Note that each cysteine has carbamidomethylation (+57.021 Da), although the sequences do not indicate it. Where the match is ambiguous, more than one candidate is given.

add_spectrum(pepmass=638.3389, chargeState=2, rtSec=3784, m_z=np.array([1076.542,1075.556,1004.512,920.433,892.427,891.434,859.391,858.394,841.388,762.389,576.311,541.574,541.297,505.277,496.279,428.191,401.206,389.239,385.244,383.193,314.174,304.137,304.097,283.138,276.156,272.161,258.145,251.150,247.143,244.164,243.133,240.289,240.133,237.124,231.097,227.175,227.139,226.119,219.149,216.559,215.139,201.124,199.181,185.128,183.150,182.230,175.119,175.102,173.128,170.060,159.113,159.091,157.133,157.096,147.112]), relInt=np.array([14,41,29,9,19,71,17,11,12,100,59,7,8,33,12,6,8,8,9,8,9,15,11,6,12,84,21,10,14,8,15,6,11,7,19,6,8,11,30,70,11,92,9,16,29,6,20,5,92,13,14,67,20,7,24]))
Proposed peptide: SLALEWASSGVR, 99%
Calculated monoisotopic mass: 1274.6619 Da; Precursor error: +1.1 ppm; Intensity explained: 62%; Bond coverage: 7 of 11; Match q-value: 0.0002; Source protein: Peroxisomal trans-2-enoyl-CoA reductase (PECR, A0AAA9TJG9); Species: Bos taurus; Measured neutral mass: 1274.663 Da; Order taken from the database: S1-L2, S8-V11
Matched peaks: 157.10 is GV internal, 157.13 is LA-CO internal, 159.09 is imm(W), 173.13 is a2, 175.12 is y1, 185.13 is LA internal, 201.12 is b2, 215.14 is LE-CO internal, 243.13 is LE internal, 244.16 is a3, 272.16 is b3, 314.17 is ALE internal, 385.24 is b4, 496.28 is b5-H2O, 505.28 is y5, 576.31 is y6, 762.39 is y7, 891.43 is y8, 1004.51 is y9, 1075.56 is y10

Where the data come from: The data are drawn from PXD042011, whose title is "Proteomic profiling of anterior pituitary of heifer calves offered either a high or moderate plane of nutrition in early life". Sample origin: Bos taurus. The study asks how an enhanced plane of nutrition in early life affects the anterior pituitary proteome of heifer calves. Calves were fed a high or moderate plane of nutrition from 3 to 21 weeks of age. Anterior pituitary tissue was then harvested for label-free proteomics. Conditions of this sample: material: anterior pituitary; time: 21 weeks of age. Peptides were generated by digestion with trypsin. The peptide ions were fragmented by HCD; the mass spectrometer was Q Exactive HF.